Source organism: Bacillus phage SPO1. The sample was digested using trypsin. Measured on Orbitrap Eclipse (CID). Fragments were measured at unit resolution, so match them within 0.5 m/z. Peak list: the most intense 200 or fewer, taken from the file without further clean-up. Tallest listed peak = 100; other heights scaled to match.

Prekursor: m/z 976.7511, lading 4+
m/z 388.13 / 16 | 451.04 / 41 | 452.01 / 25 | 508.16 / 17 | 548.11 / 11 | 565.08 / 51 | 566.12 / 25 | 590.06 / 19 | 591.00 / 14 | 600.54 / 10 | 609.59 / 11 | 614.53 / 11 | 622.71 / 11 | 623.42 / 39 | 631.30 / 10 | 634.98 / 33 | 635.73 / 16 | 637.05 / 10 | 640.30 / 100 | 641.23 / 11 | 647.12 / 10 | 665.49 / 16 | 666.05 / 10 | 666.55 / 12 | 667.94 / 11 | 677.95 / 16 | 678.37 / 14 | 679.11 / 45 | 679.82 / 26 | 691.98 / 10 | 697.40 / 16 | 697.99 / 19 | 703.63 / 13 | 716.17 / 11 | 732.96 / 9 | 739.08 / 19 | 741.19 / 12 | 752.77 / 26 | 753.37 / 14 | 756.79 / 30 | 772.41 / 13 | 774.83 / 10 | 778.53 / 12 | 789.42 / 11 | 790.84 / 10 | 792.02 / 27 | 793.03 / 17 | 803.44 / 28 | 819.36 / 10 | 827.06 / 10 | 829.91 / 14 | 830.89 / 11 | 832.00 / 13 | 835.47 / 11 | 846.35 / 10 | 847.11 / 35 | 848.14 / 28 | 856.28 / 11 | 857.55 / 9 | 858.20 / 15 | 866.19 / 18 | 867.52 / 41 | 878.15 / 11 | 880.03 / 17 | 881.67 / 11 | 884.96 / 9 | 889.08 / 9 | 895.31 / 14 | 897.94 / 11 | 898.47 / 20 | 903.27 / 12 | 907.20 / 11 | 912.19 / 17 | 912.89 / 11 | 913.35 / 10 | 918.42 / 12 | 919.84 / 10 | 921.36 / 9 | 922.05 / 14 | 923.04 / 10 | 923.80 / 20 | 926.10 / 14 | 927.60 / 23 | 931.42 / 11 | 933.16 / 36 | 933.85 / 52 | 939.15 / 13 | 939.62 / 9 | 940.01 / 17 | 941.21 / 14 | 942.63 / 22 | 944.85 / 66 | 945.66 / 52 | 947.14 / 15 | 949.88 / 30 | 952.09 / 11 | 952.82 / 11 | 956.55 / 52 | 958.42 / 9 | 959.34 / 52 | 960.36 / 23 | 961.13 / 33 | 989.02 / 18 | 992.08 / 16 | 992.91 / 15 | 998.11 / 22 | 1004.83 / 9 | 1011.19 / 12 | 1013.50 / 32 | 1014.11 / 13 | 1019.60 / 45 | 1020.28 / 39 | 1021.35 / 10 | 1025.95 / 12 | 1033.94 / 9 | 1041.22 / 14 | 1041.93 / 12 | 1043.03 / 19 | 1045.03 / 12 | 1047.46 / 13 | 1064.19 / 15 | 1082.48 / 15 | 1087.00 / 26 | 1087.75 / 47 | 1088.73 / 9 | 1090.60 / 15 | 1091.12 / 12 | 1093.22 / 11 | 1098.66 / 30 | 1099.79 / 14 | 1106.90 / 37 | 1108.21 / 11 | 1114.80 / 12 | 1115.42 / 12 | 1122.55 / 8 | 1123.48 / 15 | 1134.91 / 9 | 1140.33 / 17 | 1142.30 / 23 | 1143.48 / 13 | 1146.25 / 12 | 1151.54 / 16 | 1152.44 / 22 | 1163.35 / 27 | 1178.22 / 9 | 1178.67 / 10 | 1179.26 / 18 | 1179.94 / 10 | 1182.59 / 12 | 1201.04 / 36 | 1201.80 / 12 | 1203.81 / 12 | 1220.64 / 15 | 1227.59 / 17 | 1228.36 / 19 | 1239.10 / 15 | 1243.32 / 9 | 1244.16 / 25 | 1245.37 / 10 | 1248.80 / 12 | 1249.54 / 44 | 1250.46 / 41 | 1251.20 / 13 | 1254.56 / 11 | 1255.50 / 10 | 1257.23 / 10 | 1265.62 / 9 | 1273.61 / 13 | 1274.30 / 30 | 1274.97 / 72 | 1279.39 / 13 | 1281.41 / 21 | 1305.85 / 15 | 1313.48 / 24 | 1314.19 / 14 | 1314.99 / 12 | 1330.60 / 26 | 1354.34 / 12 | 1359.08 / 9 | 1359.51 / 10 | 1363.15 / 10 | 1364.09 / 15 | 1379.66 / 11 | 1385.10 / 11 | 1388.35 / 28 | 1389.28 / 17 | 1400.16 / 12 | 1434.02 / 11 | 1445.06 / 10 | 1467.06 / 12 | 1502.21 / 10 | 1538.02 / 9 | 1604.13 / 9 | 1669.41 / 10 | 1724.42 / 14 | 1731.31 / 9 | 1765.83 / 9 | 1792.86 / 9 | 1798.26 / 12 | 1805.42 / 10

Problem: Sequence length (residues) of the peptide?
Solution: 26 residues.

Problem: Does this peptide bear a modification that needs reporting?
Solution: Reportable modification: yes; a TMTpro tag on the N-terminus, oxidation on M4, a TMTpro tag on K21 and a TMTpro tag on K26.

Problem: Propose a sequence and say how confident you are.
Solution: [TMTpro]-LSEM[Oxidation]NPDHIFVQFSDDENADK[TMTpro]PDALK[TMTpro]
Confidence: secure, 99%
Lower-ranked matches: none

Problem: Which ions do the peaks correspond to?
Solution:
- 451.04: y1
- 634.98: y3
- 640.30: y6²⁺
- 679.11: b9²⁺
- 847.11: y5
- 933.16: y19³⁺
- 939.62: b13²⁺
- 992.08: b6
- 1013.50: y13²⁺
- 1019.60: b21³⁺
- 1087.00: y14²⁺
- 1201.04: y16²⁺
- 1244.16: b8
- 1279.39: y6
- 1330.60: y18²⁺